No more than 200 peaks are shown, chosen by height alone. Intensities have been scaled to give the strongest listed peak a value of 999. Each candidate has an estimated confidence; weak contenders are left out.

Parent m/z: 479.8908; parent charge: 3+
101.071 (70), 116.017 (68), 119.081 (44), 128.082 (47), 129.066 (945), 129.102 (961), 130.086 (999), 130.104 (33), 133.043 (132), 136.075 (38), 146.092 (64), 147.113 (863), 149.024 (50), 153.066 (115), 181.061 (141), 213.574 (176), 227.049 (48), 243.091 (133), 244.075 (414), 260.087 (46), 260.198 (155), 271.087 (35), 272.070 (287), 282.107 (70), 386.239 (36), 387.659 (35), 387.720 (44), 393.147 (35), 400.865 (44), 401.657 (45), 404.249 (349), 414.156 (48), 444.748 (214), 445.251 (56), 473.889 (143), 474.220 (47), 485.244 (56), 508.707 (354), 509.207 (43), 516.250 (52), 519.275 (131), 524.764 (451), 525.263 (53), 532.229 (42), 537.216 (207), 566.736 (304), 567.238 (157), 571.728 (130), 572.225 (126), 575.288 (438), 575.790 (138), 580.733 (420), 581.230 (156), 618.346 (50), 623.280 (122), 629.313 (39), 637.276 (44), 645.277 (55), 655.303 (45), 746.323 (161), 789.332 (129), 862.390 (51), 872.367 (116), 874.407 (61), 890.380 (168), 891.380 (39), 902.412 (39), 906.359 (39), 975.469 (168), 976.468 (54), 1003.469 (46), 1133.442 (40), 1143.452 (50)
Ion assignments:
- 101.071: a1
- 129.102: y1-H2O
- 130.086: y1-NH3
- 130.104: y1-H2O isotope
- 133.043: imm. C(cam)
- 147.113: y1
- 260.087: int. DGS
- 260.198: y2
- 271.087: b2-H2O
- 272.070: b2-NH3
- 386.239: y4-H2O
- 401.657: b6-H2O 2+
- 404.249: y4
- 444.748: y8 2+
- 445.251: y8 2+ isotope
- 473.889: prec-H2O 3+
- 474.220: prec-H2O 3+ isotope
- 485.244: int. NRVD
- 508.707: b8-H2O 2+
- 509.207: b8-H2O 2+ isotope
- 516.250: y9-NH3 2+
- 519.275: y5
- 524.764: y9 2+
- 525.263: y9 2+ isotope
- 532.229: int. TC(cam)NR
- 537.216: b9-H2O 2+
- 575.288: y10 2+
- 575.790: y10 2+ isotope
- 580.733: b10-H2O 2+
- 581.230: b10-H2O 2+ isotope
- 618.346: y6
- 637.276: b11-H2O 2+
- 655.303: y11 2+
Best match: QC(cam)TC(cam)NRVDGSLK
Assignment confidence: 99%
Mods: carbamidomethylation on C2 and carbamidomethylation on C4 | Elemental formula: C55H96N20O21S2 | Error: +0.4 ppm | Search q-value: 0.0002 | Residues whose order the peaks leave open: N5-R6, G9-S10

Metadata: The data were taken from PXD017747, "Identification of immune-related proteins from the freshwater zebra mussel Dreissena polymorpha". The sample was taken from Dreissena polymorpha. The protein sample was treated with trypsin for digestion. Spectrometer: Q Exactive HF.